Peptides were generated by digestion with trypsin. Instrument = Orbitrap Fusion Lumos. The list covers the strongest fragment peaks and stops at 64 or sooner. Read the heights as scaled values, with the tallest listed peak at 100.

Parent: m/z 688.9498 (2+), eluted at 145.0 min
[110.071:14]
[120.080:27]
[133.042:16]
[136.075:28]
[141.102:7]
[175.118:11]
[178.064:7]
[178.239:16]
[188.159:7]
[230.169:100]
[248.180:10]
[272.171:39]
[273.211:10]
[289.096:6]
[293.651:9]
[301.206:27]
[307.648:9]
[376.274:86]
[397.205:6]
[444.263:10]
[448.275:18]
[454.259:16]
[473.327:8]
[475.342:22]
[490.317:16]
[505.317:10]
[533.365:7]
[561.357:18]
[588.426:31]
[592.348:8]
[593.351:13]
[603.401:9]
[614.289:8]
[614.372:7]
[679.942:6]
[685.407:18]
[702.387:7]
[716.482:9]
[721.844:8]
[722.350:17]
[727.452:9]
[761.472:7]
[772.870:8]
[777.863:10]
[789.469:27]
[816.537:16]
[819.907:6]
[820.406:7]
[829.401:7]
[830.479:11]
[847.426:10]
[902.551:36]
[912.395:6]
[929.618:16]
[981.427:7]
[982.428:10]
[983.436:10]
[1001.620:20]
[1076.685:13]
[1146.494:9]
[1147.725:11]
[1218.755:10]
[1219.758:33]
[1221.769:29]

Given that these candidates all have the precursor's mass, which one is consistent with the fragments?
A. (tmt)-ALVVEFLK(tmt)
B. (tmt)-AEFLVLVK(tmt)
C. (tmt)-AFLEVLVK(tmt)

Best fit: C

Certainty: almost certain, 99%
Matched peaks: {"376.274": "y1", "475.342": "y2", "588.426": "y3", "816.537": "y5", "929.618": "y6", "1076.685": "y7", "301.206": "b1", "448.275": "b2", "561.357": "b3", "789.469": "b5", "902.551": "b6", "1001.620": "b7", "273.211": "a1", "533.365": "a3", "761.472": "a5", "679.942": "precursor-18^2", "120.080": "immonium F", "230.169": "intact tag"}
Likely co-fragmented peptide: (tmt)-VDGLLTC(cam)C(cam)SILINK(tmt) (3+, m/z 688.73): b2 444.263, y2 490.317, y3 603.401, b4 614.372, y4 716.482, b5 727.452